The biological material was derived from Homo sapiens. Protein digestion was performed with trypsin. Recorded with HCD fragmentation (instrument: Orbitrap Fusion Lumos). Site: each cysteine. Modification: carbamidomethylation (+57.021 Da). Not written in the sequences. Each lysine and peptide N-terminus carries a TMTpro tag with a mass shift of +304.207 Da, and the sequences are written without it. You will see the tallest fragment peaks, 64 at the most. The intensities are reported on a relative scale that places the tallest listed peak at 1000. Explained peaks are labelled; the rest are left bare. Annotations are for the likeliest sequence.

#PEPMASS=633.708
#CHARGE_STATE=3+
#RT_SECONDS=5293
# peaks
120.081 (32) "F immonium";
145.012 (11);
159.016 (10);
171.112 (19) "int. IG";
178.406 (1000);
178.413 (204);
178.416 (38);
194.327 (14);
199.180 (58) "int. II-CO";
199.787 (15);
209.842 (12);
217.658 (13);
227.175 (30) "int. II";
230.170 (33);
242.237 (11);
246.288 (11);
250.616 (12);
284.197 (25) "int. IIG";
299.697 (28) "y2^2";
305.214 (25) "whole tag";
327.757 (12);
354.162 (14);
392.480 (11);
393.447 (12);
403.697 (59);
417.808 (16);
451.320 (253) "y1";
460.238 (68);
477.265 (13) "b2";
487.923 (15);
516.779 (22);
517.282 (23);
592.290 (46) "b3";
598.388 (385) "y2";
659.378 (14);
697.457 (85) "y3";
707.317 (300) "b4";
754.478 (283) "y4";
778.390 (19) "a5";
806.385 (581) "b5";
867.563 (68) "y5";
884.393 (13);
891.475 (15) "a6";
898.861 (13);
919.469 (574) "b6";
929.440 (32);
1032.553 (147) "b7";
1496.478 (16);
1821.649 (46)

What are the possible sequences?
DGDDVIIIGVFK - 99%

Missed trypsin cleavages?
There are none.

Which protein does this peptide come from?
Protein disulfide-isomerase A4 (PDIA4, P13667), residues 302 to 313.

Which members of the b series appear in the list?
b2, b3, b4, b5, b6 and b7.